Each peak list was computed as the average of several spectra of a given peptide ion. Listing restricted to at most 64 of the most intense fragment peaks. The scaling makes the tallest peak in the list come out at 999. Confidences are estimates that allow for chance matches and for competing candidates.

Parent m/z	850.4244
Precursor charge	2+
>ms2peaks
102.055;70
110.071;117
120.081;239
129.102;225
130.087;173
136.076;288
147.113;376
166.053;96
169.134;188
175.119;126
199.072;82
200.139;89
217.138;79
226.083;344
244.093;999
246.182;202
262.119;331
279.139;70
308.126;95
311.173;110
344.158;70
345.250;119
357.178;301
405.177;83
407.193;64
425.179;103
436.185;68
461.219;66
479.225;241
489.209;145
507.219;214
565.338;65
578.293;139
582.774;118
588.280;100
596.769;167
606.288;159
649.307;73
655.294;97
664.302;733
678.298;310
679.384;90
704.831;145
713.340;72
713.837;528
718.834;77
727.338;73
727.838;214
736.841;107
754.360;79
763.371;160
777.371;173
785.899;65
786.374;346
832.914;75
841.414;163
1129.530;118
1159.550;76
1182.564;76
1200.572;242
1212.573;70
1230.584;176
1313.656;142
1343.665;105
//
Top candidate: ENIIAAAQAGASGYVVK and a potassium ion in place of a proton (+37.956 Da), position not fixed by the fragments
Estimated probability: 0.90
From protein: Chemotaxis protein CheY (cheY, P0AE67)
Species: Escherichia coli
Fragment ions:
- b2, 244.093
- b2-H2O, 226.083
- b3, 357.178
- imm(Y), 136.076
- y13, 1230.584
- p-H2O++, 841.414
- y14, 1343.665
- internal SGY, 308.126
- y12, 1159.550
- y13-H2O, 1212.573
- a1, 102.055
- y16++, 785.899
- internal SGYV, 407.193

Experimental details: Taxon: Escherichia coli. Ions fragmented via HCD.